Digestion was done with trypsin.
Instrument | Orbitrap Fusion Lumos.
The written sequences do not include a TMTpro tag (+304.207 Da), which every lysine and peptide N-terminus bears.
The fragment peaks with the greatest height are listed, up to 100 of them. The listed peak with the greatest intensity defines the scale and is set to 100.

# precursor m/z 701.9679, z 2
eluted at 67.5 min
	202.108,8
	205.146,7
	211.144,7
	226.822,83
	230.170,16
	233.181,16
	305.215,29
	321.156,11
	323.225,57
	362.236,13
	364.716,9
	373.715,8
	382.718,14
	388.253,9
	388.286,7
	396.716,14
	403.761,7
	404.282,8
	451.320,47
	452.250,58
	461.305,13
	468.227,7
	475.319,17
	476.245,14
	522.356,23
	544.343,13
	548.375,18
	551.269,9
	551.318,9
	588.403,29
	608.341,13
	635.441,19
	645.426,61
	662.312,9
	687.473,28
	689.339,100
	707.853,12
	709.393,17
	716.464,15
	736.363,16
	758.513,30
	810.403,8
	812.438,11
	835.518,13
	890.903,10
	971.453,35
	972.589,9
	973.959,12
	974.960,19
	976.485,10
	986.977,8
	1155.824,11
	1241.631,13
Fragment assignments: y1 (451.320), y2 (548.375), y3 (645.426), y4 (716.464), b1 (362.236), b2 (475.319), b3 (588.403), b4 (687.473), b5 (758.513), cleaved tag (305.215)
Top candidate: GLIVAPPK [firm]
PTMs: only the fixed ones
Elemental formula: C54[13C]14H117N11[15N]4O15
Residues whose order the peaks leave open: none